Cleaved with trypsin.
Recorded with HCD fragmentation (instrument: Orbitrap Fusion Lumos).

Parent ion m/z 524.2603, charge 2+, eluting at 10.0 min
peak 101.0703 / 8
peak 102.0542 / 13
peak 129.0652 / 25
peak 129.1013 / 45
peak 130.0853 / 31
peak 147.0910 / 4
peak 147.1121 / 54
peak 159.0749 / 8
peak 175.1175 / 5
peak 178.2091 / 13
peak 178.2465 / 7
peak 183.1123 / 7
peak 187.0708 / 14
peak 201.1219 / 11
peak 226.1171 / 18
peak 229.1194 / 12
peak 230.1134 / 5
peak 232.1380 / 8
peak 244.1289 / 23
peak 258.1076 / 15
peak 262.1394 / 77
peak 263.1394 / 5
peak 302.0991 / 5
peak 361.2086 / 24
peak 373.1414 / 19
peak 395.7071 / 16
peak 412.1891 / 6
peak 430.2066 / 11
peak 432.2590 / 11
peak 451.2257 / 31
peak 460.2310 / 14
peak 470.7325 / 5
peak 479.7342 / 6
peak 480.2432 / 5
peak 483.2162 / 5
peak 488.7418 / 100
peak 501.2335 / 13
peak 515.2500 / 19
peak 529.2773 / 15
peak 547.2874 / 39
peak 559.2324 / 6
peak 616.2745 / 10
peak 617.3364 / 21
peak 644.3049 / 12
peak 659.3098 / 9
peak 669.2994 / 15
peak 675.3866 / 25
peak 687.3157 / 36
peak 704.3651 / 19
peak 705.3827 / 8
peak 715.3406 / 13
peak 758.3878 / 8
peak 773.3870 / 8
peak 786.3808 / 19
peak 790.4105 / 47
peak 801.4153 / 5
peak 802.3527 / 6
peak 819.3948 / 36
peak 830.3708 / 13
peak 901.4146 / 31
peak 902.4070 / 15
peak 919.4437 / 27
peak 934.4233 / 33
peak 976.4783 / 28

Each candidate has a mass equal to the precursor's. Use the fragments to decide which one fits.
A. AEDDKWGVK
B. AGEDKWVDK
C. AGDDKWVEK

Answer: B (AGEDKWVDK).

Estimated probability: 0.99
Interpreted peaks:
  101.0703 a2
  102.0542 imm E
  129.0652 b2
  129.1013 y1-H2O
  130.0853 y1-NH3
  147.1121 y1
  159.0749 int GE-CO
  187.0708 int GE
  230.1134 a3
  244.1289 y2-H2O
  258.1076 b3
  262.1394 y2
  302.0991 int GED
  361.2086 y3
  373.1414 b4
  395.7071 y6++
  430.2066 int DKW
  451.2257 y7-H2O++
  460.2310 y7++
  479.7342 y8-H2O++
  483.2162 b5-H2O
  488.7418 y8++
  501.2335 b5
  515.2500 precursor-H2O++
  529.2773 y4-H2O
  547.2874 y4
  669.2994 b6-H2O
  675.3866 y5
  687.3157 b6
  758.3878 a7
  773.3870 y6-NH3
  786.3808 b7
  790.4105 y6
  901.4146 b8
  919.4437 y7
  976.4783 y8